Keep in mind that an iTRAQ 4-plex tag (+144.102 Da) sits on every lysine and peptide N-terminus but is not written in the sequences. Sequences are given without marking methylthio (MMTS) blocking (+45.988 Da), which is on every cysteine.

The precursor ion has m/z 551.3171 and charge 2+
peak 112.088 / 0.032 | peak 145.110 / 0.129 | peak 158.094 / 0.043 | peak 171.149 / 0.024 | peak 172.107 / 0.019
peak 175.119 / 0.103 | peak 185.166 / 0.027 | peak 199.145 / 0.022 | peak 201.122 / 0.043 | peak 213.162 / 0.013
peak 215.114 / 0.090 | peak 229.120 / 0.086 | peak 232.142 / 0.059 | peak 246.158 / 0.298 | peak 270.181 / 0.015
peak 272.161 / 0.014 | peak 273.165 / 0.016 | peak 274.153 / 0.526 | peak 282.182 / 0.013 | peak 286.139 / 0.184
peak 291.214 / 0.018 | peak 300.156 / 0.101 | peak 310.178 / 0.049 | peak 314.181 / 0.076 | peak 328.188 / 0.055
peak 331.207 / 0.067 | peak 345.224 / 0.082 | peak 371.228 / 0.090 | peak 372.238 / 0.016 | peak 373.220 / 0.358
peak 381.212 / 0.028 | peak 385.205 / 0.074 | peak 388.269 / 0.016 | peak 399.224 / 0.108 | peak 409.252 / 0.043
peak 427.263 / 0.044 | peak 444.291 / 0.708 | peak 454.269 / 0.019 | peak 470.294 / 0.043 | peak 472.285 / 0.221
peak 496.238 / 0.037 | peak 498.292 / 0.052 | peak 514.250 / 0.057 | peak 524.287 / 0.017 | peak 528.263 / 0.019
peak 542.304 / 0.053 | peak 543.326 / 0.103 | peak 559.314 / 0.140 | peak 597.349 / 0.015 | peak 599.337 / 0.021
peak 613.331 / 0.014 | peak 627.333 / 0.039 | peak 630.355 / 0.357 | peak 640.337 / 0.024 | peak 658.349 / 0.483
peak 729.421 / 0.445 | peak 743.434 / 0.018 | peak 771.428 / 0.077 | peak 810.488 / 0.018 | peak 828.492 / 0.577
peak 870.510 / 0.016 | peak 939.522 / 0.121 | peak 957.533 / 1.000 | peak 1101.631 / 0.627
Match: EVVADLVGR (0.99)
PTMs: only the fixed ones; Precursor error: -10.4 ppm; Explained intensity: 76%; Bonds covered: 8 of 8; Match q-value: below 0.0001; Taxon: Acidithiobacillus ferrooxidans; Neutral mass: 1100.620 Da; Order taken from the database: none
Annotated peaks: 112.088 Imm-R-NH3; 145.110 intact tag; 158.094 y1-NH3+; 171.149 int. VV-CO; 175.119 y1+; 199.145 int. VV; 215.114 y2-NH3+; 232.142 y2+; 246.158 a1+; 270.181 int. VVA; 274.153 b1+; 286.139 int. VAD; 300.156 int. ADL; 314.181 y3-NH3+; 328.188 int. DLV; 331.207 y3+; 345.224 a2+; 373.220 b2+; 385.205 int. VVAD; 399.224 int. VADL; 427.263 y4-NH3+; 444.291 y4+; 472.285 b3+; 543.326 b4+; 559.314 y5+; 613.331 y6-NH3+; 630.355 y6+; 640.337 b5-H2O+; 658.349 b5+; 729.421 y7+; 743.434 a6+; 771.428 b6+; 810.488 y8-H2O+; 828.492 y8+; 870.510 b7+; 1101.631 prec+

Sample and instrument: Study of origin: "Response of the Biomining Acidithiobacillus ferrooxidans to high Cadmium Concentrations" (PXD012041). Source organism: Acidithiobacillus ferrooxidans ATCC 53993. Proteolysis: trypsin. Measurements were performed with TripleTOF 5600 as the instrument.